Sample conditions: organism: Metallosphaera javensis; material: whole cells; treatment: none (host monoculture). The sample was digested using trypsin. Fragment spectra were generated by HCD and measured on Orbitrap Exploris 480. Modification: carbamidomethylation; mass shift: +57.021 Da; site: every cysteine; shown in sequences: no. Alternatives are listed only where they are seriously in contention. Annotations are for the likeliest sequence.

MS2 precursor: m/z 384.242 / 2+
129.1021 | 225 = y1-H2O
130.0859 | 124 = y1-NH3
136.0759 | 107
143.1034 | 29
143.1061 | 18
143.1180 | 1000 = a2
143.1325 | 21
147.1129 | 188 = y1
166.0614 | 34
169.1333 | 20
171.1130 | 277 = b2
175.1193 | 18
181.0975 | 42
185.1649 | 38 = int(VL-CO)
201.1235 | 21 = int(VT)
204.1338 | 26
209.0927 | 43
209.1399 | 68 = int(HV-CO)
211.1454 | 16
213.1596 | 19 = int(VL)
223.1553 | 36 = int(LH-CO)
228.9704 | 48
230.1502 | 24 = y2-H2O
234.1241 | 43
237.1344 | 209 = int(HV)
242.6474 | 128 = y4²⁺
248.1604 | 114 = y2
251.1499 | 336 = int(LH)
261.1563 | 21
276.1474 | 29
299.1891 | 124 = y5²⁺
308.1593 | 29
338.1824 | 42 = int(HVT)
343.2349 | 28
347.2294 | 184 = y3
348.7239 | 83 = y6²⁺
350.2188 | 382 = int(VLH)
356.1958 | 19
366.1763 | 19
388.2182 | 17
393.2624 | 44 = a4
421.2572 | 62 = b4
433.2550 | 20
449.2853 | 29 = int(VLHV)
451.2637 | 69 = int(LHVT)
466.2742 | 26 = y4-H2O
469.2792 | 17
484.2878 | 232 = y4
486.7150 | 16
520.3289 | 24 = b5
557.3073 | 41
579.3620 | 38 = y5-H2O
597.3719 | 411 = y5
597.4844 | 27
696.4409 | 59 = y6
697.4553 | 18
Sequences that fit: {"AVLHVTK": 0.99}
Elemental formula: C35H62N10O9
Calculated mass: 766.4701 Da
Share of listed intensity explained: 86%
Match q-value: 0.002
Observed mass: 766.469 Da
Peptide ends: one end was not made by the enzyme
Residues whose order the peaks leave open: none